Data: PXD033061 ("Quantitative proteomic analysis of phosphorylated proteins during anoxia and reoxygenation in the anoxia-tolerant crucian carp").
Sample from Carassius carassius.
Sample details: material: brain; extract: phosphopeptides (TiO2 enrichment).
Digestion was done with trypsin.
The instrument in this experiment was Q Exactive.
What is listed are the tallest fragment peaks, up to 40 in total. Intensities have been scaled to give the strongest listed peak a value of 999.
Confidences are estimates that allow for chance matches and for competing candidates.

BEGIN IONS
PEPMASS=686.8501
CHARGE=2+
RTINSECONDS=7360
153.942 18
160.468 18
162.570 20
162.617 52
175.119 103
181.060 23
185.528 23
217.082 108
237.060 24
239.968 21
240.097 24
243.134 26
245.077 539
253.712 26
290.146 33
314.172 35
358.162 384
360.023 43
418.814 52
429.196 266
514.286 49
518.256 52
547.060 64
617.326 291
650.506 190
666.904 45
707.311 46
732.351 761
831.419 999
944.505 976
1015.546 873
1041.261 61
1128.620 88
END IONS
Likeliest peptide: DELALVDVVEDR 99%
Precursor mass error: -1.8 ppm; Bonds covered: 9 of 11; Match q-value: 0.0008; Observed mass: 1371.686 Da; Stretches of unproven order: D1-E2, V9-E10
Ions assigned: 175.12 -> y1; 290.15 -> y2; 518.26 -> y4; 617.33 -> y5; 732.35 -> y6; 831.42 -> y7; 944.51 -> y8; 1015.55 -> y9; 1128.62 -> y10; 245.08 -> b2; 358.16 -> b3; 429.20 -> b4; 217.08 -> a2; 243.13 -> internal-EL; 314.17 -> internal-ELA